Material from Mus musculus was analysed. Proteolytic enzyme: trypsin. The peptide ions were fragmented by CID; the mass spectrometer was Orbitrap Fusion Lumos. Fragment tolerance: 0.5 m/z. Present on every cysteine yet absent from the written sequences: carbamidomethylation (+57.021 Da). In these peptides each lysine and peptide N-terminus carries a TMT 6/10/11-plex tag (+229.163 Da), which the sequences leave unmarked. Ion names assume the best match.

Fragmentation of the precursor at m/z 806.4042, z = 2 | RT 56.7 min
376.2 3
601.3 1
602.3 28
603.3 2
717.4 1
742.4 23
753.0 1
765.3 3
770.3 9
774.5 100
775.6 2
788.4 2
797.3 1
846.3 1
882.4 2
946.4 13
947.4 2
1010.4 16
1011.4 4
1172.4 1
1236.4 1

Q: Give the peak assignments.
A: 376.2 y1, 602.3 y3, 717.4 y4, 1010.4 b6, 1236.4 b8, 603.3 y3 13C, 1011.4 b6 13C

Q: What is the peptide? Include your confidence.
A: M(+15.99)LM(+15.99)EEDPEK
How sure: firm